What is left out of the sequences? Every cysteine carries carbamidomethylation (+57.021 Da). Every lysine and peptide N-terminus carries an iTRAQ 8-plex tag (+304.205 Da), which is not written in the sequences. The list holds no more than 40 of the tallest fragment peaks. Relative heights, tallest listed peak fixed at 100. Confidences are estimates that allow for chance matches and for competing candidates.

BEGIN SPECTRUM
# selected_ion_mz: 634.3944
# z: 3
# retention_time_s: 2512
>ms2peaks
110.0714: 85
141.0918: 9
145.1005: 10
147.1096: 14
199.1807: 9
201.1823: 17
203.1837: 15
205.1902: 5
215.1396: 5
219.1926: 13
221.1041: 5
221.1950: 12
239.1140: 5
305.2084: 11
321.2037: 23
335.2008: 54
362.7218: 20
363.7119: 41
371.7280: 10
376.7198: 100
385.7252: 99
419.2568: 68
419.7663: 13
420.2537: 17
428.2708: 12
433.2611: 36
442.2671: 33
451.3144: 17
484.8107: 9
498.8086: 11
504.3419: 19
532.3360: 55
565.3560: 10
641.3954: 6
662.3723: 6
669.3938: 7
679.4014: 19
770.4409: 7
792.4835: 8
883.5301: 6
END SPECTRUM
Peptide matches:
1) NLHTLILINNK (prob. 99%)
Modifications: only the fixed ones
Chemical formula: C72[13C]14H149N23[15N]2O22
Mass error: -5.6 ppm
Bond coverage: 10 of 10
Neutral mass: 1900.161 Da
Explained peaks:
Imm-H 110.0714
internal-TL 215.1396
internal-HT-H2O 221.1041
internal-HT 239.1140
cleaved tag 305.2084
b3++ 335.2008
b4-H2O++ 376.7198
b4++ 385.7252
b1+ 419.2568
b5-H2O++ 433.2611
b5++ 442.2671
y1+ 451.3144
b6++ 498.8086
a2+ 504.3419
b2+ 532.3360
y2+ 565.3560
a3+ 641.3954
y3-NH3+ 662.3723
b3+ 669.3938
y3+ 679.4014
b4+ 770.4409
y4+ 792.4835
b5+ 883.5301

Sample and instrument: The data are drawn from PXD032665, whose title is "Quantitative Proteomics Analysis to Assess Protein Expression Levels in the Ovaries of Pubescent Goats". Derived from Capra hircus. The sample: strain: Anhui white goat; material: ovary; itraq mix: prepubertal and pubertal ovaries. The proteins were cleaved with trypsin. Spectra from Q Exactive HF.